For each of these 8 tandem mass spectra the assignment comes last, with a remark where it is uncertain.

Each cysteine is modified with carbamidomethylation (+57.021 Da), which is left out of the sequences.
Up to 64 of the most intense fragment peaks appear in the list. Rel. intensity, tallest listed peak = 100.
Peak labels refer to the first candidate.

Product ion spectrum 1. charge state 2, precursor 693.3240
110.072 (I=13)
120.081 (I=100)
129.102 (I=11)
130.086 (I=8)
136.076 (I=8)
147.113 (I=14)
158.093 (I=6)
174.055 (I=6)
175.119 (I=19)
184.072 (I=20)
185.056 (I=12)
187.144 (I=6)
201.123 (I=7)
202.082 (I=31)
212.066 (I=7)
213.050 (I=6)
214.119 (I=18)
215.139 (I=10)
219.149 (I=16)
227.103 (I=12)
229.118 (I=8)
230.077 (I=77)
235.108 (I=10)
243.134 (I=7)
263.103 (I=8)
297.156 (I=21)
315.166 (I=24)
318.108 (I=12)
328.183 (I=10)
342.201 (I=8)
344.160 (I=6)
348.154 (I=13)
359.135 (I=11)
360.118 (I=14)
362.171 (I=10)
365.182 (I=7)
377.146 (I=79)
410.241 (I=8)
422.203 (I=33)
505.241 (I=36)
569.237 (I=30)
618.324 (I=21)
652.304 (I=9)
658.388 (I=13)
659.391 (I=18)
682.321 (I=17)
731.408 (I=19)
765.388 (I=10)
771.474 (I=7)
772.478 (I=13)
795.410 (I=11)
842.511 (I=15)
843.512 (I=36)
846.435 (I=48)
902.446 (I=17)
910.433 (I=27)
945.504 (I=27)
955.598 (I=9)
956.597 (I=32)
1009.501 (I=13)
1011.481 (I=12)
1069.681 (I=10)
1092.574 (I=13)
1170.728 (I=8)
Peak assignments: y(1) 147.113 | y(2) 365.182 | y(3) 422.203 | y(4) 569.237 | y(5) 682.321 | y(6) 795.410 | y(7) 910.433 | y(8) 1009.501 | b(2) 230.077 | b(3) 377.146 | y(1)-H2O 129.102 | y(1)-NH3 130.086 | y(2)-NH3 348.154 | y(4)-CH4SO 505.241 | y(5)-CH4SO 618.324 | y(6)-CH4SO 731.408 | y(7)-CH4SO 846.435 | y(8)-CH4SO 945.504 | y(9)-CH4SO 1092.574 | b(2)-H2O 212.066 | b(2)-NH3 213.050 | b(3)-H2O 359.135 | b(3)-NH3 360.118 | a(2) 202.082 | internal DL-CO 201.123 | internal DL 229.118 | internal DF-CO 235.108 | internal DF 263.103 | internal DLI 342.201 | internal DFV 362.171 | immonium F 120.081
Peptide call: NDFVDLIM[Oxidation]GW[Dioxidation]K
Match probability: 90%
Chemical formula: C62H92N14O20S
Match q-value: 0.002

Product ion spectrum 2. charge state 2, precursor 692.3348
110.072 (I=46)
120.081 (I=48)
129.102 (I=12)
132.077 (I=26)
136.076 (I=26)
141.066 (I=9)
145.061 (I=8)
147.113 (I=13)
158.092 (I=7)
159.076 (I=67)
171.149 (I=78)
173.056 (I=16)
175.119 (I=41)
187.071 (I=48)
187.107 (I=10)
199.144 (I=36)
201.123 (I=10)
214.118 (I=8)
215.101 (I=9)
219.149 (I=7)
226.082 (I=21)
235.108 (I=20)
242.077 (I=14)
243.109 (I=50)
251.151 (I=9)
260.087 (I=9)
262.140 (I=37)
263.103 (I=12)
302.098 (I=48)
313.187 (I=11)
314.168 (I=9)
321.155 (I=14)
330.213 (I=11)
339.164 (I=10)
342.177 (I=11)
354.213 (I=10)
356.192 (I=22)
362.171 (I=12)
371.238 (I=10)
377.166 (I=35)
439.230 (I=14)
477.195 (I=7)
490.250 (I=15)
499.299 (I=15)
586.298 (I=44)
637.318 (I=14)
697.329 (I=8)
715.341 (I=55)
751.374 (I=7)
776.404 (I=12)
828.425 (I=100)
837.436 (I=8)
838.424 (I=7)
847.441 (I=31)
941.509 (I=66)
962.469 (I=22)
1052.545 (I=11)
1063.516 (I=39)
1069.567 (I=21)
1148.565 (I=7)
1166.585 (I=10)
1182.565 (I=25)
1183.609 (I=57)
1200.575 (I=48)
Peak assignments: y(1) 147.113 | y(2) 262.140 | y(3) 377.166 | y(4) 490.250 | y(5) 637.318 | y(7) 837.436 | b(2) 173.056 | b(3) 260.087 | y(1)-H2O 129.102 | b(3)-H2O 242.077 | a(2) 145.061 | immonium F 120.081
Peptide call: DGSSSLTVFLN[Deamidated]DK
Match probability: 90%
Chemical formula: C59H94N14O24
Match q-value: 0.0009

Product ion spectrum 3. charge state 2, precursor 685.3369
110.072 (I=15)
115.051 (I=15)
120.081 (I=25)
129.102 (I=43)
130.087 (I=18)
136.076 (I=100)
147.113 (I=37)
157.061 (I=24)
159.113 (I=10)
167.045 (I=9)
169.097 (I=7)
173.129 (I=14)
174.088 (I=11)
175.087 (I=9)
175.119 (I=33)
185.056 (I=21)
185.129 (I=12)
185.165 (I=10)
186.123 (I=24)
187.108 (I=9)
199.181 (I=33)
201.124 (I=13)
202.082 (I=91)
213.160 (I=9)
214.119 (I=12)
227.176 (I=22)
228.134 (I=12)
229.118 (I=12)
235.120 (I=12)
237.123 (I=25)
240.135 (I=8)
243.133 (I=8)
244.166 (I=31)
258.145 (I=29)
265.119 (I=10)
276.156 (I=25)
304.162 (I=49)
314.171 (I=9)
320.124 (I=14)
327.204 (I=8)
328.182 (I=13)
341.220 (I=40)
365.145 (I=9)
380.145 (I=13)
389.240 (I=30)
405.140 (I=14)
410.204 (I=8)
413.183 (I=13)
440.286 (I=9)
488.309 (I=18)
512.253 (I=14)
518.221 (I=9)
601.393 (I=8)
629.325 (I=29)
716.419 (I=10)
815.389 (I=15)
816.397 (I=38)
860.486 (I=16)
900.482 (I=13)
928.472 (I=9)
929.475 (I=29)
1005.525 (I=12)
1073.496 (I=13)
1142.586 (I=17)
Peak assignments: y(1) 147.113 | y(2) 276.156 | y(3) 389.240 | y(4) 488.309 | y(5) 601.393 | y(6) 716.419 | y(8) 1005.525 | b(2) 202.082 | b(3) 365.145 | y(1)-H2O 129.102 | y(1)-NH3 130.087 | y(2)-H2O 258.145 | y(7)-H2O 900.482 | b(2)-NH3 185.056 | a(2) 174.088 | internal SW[Oxidation]D 405.140 | internal SW[Oxidation]DI 518.221 | immonium Y 136.076
Peptide call: SNYSW[Oxidation]DIVIEK
Match probability: 75%
Close rivals: anything else (confidence 25%)

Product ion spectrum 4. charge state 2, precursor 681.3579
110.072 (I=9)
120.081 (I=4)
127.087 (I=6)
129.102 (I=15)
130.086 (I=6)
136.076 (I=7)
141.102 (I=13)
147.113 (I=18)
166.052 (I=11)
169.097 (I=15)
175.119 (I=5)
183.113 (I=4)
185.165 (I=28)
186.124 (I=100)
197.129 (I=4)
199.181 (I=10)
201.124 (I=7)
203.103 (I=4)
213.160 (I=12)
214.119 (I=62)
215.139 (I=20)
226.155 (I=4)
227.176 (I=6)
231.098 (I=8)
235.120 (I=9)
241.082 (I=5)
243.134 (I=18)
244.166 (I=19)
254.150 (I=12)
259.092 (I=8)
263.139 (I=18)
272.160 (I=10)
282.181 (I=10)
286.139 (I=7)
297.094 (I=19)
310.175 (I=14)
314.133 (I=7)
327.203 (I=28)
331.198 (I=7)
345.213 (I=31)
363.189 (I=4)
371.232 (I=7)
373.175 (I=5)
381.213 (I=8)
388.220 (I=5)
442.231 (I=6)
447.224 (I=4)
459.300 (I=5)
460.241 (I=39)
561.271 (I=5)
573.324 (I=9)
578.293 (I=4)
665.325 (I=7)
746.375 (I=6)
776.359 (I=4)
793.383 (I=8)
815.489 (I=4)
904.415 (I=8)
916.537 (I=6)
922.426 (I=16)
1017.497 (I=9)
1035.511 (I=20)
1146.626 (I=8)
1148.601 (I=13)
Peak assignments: y(1) 147.113 | y(2) 244.166 | y(3) 331.198 | y(4) 388.220 | y(5) 578.293 | y(6) 665.325 | y(7) 793.383 | y(8) 922.426 | y(9) 1035.511 | y(10) 1148.601 | b(2) 214.119 | b(3) 327.203 | y(1)-H2O 129.102 | y(1)-NH3 130.086 | y(2)-H2O 226.155 | y(5)-NH3 561.271 | y(7)-NH3 776.359 | y(8)-H2O 904.415 | y(9)-H2O 1017.497 | b(3)-NH3 310.175 | a(2) 186.124 | internal VI-CO 185.165 | internal IL-CO 199.181 | internal VI 213.160 | internal LE-CO 215.139 | internal IL 227.176 | internal LE 243.134
Peptide call: NVILEQSW[Trp->Kynurenin]GSPK
Match probability: 90%
Chemical formula: C60H96N16O20
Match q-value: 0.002

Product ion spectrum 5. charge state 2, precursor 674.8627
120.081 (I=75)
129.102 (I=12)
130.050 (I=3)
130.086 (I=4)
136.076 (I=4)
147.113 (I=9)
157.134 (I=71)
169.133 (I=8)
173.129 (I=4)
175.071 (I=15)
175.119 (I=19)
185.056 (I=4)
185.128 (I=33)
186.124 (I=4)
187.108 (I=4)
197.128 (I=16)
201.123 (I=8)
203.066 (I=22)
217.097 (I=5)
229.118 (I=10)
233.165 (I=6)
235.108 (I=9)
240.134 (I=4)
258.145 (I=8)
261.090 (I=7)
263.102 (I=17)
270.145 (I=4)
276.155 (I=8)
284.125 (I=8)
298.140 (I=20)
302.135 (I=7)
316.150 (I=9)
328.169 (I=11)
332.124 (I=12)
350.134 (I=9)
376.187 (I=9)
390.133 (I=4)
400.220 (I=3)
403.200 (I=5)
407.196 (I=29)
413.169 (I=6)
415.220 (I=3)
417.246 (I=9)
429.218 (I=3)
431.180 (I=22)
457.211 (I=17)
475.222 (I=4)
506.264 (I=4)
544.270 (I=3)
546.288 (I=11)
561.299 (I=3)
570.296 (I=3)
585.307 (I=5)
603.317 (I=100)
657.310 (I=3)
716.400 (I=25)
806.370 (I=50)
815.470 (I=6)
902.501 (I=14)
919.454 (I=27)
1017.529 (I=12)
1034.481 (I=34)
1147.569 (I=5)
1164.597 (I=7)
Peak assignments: y(1) 147.113 | y(2) 276.155 | y(3) 407.196 | y(4) 506.264 | y(5) 603.317 | y(6) 716.400 | y(7) 815.470 | y(8) 902.501 | y(9) 1017.529 | y(10) 1164.597 | b(2) 185.128 | y(1)-H2O 129.102 | y(1)-NH3 130.086 | y(2)-H2O 258.145 | y(5)-H2O 585.307 | y(10)-NH3 1147.569 | b(4)-H2O 429.218 | a(2) 157.134 | internal PV-CO 169.133 | internal DS-CO 175.071 | internal DS-H2O 185.056 | internal SV 187.108 | internal PV 197.128 | internal DS 203.066 | internal FD-CO 235.108 | internal ME 261.090 | internal FD 263.102 | internal DSV-H2O 284.125 | internal DSV 302.135 | internal PVM 328.169 | internal FDS-H2O 332.124 | internal FDS 350.134 | internal LFD 376.187 | internal DSVI 415.220 | internal PVME 457.211 | immonium F 120.081
Peptide call: ALFDSVIPVMEK
Match probability: 99%
Chemical formula: C62H101N13O18S
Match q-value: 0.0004
Specificity: one end was not made by the enzyme

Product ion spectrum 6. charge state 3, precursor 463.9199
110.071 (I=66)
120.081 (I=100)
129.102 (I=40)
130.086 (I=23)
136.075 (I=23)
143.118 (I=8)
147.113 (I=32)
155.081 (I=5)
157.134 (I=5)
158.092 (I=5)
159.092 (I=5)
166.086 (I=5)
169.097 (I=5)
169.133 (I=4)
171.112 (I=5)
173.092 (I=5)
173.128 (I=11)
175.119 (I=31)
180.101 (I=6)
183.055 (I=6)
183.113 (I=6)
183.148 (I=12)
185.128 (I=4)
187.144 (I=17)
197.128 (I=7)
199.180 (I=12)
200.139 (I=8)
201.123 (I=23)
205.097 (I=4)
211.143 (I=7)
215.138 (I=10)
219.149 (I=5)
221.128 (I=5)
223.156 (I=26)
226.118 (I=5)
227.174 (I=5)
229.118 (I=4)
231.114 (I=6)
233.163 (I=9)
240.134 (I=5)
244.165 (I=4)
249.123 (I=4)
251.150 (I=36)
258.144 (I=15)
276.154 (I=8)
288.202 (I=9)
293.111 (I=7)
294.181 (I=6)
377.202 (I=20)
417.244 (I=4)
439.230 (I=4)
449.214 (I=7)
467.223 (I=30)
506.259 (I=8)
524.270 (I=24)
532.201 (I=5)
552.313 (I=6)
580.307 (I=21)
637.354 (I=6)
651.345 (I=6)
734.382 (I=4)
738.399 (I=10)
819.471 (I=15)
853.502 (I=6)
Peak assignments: y(1) 147.113 | y(2) 276.154 | y(3) 377.202 | y(4) 524.270 | y(5) 637.354 | y(6) 738.399 | b(2) 251.150 | b(4) 467.223 | b(5) 580.307 | b(6) 651.345 | y(1)-H2O 129.102 | y(1)-NH3 130.086 | y(2)-H2O 258.144 | y(3)-H2O++ 180.101 | y(4)-H2O 506.259 | b(4)-H2O 449.214 | b(7)-H2O 734.382 | a(2) 223.156 | a(4) 439.230 | a(5) 552.313 | internal AT-H2O 155.081 | internal LA-CO 157.134 | internal AT 173.092 | internal IS-CO 173.128 | internal IS-H2O 183.113 | internal LA 185.128 | internal TL-CO 187.144 | internal TL-H2O 197.128 | internal IS 201.123 | internal TL 215.138 | internal FT-CO 221.128 | internal FT-H2O 231.114 | internal FT 249.123 | immonium H 110.071 | immonium F 120.081
Peptide call: HISELATLFTEK at M+1
Match probability: 99%
Chemical formula: C63H101N15O20
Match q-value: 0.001

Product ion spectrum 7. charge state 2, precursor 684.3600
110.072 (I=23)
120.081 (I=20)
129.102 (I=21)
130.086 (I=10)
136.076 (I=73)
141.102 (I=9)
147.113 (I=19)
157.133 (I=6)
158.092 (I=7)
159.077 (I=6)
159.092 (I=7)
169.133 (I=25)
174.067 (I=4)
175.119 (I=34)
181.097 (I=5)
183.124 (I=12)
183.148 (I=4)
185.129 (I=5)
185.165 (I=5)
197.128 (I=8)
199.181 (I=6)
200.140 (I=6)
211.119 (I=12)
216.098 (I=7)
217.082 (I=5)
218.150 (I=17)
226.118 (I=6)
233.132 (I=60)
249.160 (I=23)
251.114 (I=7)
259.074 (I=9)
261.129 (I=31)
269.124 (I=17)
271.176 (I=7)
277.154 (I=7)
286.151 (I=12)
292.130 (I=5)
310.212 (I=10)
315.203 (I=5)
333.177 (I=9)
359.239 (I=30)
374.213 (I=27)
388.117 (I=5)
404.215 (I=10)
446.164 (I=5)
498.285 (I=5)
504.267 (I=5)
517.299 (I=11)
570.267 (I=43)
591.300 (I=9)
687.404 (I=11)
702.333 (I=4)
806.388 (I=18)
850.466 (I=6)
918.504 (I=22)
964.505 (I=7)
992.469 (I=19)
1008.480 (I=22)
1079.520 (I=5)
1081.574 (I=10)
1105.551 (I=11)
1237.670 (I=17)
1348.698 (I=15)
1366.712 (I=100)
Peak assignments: y(1) 175.119 | y(3) 359.239 | y(8) 918.504 | y(9) 1081.574 | y(10) 1237.670 | b(2) 286.151 | b(8) 1008.480 | b(9) 1079.520 | y(1)-NH3 158.092 | y(2)-NH3 271.176 | b(2)-NH3 269.124 | parent 1366.712 | immonium F 120.081 | immonium Y 136.076
Peptide call: ERYPTFVDALR at M+1
Match probability: 99%
Chemical formula: C62H95N17O18
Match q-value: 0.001

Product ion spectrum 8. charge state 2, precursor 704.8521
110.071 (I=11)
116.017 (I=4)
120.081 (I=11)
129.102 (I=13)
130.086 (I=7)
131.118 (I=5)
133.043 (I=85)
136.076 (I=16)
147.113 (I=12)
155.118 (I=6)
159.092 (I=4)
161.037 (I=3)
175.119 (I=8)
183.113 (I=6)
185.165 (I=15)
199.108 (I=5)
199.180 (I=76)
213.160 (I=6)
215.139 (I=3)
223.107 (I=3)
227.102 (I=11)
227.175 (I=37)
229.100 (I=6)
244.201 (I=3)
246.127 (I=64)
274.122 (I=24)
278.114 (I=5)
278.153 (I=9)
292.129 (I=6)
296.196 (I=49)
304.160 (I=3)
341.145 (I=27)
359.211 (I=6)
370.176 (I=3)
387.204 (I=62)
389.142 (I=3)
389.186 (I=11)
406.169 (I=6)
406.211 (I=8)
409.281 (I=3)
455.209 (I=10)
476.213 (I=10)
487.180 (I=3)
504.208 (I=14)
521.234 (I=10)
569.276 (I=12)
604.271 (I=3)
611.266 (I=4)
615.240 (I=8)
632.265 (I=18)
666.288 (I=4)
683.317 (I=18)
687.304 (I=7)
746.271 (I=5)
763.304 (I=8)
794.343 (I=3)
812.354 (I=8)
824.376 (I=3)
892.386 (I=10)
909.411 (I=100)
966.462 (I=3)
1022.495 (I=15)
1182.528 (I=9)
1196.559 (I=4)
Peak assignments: y(1) 147.113 | y(2) 278.153 | y(3) 406.211 | y(4) 569.276 | y(5) 683.317 | y(6) 812.354 | y(7) 909.411 | y(7)++ 455.209 | y(8) 1022.495 | y(9) 1182.528 | b(2) 227.175 | b(3) 387.204 | y(1)-H2O 129.102 | y(1)-NH3 130.086 | y(3)-NH3 389.186 | y(5)-NH3 666.288 | y(6)-H2O 794.343 | y(7)-NH3 892.386 | a(2) 199.180 | a(3) 359.211 | internal PE-CO 199.108 | internal PE 227.102 | internal LC-CO 246.127 | internal LC 274.122 | internal NY 278.114 | internal YQ 292.129 | internal PEN 341.145 | internal NYQ 406.169 | internal PENY 504.208 | internal PENYQ 632.265 | internal PENYQM 763.304 | immonium C(cam) 133.043 | immonium Y 136.076
Peptide call: LLCLPENYQMK
Match probability: 99%
Chemical formula: C62H101N15O18S2
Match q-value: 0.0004
Specificity: one end was not made by the enzyme

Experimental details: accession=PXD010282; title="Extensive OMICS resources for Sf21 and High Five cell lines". Species in the dataset: Spodoptera frugiperda and Trichoplusia ni. Proteolysis: trypsin. Note that fragments of known charge are reported as if singly charged.